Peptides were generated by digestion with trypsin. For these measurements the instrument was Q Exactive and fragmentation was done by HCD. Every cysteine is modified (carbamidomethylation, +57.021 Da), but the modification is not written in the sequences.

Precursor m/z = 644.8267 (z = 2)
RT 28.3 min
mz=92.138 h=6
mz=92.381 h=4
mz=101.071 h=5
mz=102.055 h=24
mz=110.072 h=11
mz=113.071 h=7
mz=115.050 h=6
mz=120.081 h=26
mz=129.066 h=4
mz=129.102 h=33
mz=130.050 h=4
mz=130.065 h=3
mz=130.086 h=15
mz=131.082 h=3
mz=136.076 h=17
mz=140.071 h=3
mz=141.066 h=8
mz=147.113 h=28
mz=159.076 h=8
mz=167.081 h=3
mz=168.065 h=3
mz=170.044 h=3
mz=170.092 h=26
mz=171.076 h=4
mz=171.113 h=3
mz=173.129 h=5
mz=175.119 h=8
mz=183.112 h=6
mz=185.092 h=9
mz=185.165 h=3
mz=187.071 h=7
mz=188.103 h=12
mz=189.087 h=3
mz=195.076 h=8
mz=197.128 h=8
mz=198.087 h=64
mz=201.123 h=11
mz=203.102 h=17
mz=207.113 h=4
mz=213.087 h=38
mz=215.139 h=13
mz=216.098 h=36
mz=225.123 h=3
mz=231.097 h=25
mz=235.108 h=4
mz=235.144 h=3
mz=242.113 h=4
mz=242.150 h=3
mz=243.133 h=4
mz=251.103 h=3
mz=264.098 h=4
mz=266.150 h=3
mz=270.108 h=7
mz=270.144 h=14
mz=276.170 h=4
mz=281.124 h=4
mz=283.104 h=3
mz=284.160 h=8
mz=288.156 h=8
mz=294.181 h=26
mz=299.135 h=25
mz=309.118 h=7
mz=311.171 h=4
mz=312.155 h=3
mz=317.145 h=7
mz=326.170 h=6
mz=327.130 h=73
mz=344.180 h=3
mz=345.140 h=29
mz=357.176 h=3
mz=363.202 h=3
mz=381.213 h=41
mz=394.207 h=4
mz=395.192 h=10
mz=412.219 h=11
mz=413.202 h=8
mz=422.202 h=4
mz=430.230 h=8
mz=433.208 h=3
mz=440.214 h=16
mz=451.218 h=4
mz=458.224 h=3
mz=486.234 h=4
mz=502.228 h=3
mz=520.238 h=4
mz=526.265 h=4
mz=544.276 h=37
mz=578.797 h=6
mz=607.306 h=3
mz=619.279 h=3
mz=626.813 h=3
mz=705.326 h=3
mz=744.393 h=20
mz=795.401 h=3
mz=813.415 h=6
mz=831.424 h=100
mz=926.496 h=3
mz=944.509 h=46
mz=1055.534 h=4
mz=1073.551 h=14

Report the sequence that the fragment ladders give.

Given a precursor m/z of 644.8267 and a charge of 2+, the neutral mass equals 1287.639 Da.

y series, C-terminal end first, starting from the mass of water plus a proton (19.018):
y1 147.113: +128.095 = K
y2 294.181: +147.068 = F
y3 381.213: +87.032 = S
y4 544.276: +163.063 = Y
y6 744.393: +200.117 = a gap that may be L/I + S, or T + V (this step gives no order)
y7 831.424: +87.031 = S
y8 944.509: +113.085 = L/I
y9 1073.551: +129.042 = E
Between the last y ion and the whole peptide (MH+): 215.10 = a gap that may be N + T, or Q + S (this step gives no order)

Start at 1.007 (a proton) and follow the b series from the N-terminus:
b(n) 115.050: +114.043 = possibly N, or G + G
b(n) 216.098: +101.048 = T
b(n) 345.140: +129.042 = E
b(n) 458.224: +113.084 = L/I

That gives (114.043 Da)TELS(200.117 Da)YSFK; these steps do not settle the rest. L stands for leucine or isoleucine, which have the same mass.

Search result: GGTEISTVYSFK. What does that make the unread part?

114.043 Da is GG, whose residues add up to 114.043.
200.117 Da is TV, whose residues add up to 200.116.
Whole peptide: calculated 1287.635 Da, measured 1287.639.

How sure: 0.99
Peak assignments:
| m/z | ion |
|---|---|
| 147.113 | y1 |
| 294.181 | y2 |
| 381.213 | y3 |
| 544.276 | y4 |
| 744.393 | y6 |
| 831.424 | y7 |
| 944.509 | y8 |
| 1073.551 | y9 |
| 115.050 | b2 |
| 216.098 | b3 |
| 345.140 | b4 |
| 458.224 | b5 |
| 129.102 | y1-H2O |
| 130.086 | y1-NH3 |
| 276.170 | y2-H2O |
| 363.202 | y3-H2O |
| 526.265 | y4-H2O |
| 813.415 | y7-H2O |
| 926.496 | y8-H2O |
| 1055.534 | y9-H2O |
| 578.797 | y10-H2O^2 |
| 607.306 | y11-H2O^2 |
| 198.087 | b3-H2O |
| 327.130 | b4-H2O |
| 440.214 | b5-H2O |
| 188.103 | a3 |
| 317.145 | a4 |
| 430.230 | a5 |
| 131.082 | int GT-CO |
| 141.066 | int GT-H2O |
| 159.076 | int GT |
| 171.076 | int ST-H2O |
| 173.129 | int IS-CO |
| 183.112 | int IS-H2O |
| 189.087 | int ST |
| 201.123 | int IS |
| 203.102 | int TE-CO |
| 207.113 | int SF-CO |
| 213.087 | int TE-H2O |
| 215.139 | int EI-CO |
| 225.123 | int EI-H2O |
| 231.097 | int TE |
| 235.108 | int SF |
| 243.133 | int EI |
| 251.103 | int YS |
| 270.144 | int STV-H2O |
| 288.156 | int STV |
| 326.170 | int TEI-H2O |
| 344.180 | int TEI |
| 451.218 | int STVY |
| 102.055 | E immonium |
| 120.081 | F immonium |
| 136.076 | Y immonium |